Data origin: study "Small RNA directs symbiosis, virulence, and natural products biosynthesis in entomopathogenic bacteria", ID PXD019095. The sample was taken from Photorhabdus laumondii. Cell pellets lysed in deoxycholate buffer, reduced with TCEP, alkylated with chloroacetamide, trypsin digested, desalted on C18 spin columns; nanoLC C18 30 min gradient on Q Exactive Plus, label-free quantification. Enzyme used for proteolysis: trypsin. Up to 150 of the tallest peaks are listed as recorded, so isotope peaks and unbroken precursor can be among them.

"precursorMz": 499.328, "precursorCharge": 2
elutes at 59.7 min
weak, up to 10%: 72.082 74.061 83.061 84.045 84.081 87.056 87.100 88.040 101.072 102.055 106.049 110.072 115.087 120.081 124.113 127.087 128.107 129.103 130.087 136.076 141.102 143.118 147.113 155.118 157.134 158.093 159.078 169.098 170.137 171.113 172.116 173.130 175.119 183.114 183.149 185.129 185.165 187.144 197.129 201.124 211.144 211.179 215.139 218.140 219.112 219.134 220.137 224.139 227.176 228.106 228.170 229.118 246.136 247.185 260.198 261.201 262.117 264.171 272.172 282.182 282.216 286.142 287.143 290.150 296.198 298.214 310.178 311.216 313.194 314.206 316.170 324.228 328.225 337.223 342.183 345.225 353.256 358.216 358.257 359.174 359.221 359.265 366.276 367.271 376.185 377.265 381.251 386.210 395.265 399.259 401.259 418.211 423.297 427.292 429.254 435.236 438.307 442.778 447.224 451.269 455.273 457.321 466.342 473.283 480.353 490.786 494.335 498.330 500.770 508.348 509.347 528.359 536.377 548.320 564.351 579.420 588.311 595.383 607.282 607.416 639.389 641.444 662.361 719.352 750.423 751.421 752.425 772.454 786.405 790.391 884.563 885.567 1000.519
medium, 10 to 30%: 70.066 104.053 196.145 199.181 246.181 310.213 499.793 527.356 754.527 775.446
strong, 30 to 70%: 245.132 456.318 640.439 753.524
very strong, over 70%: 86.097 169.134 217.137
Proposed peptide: LMLLAPIVK [99%]
Chemical formula: C48H88N10O10S
Matched intensity: 69%
Cleavages seen: 8 of 8
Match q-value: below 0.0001
Protein match: UvrABC system protein A (uvrA, A0A6L9JT17)
Species: Photorhabdus laumondii
Neutral mass: 996.641 Da
Identified fragments: 217.137 a2, 86.097 imm(L/I), 753.524 y7, 245.132 b2, 456.318 y4, 640.439 y6, 527.356 y5, 754.527 y7 isotope, 70.066 imm(P), 104.053 imm(M), 246.181 y2, 199.181 internal LL-CO, 310.213 internal PIV, 884.563 y8, 211.144 internal PI, 358.216 b3, 72.082 imm(V), 218.140 a2 isotope, 282.182 internal LAP, 227.176 internal LL, 641.444 y6 isotope, 183.149 internal PI-CO, 457.321 y4 isotope, 147.113 y1, 528.359 y5 isotope, 395.265 internal LLAP, 381.251 internal APIV, 246.136 b2 isotope, 885.567 y8 isotope, 129.103 y1-H2O, 298.214 internal LLA, 87.100 imm(L/I) isotope, 228.170 y2-H2O, 130.087 y1-NH3, 84.081 imm(K-NH3), 169.098 internal AP, 185.129 internal LA, 429.254 internal MLLA, 157.134 internal LA-CO, 311.216 internal PIV isotope, 359.265 y3, 359.221 b3 isotope, 377.265 y7 2+, 247.185 y2 isotope, 438.307 y4-H2O, 639.389 b6, 141.102 internal AP-CO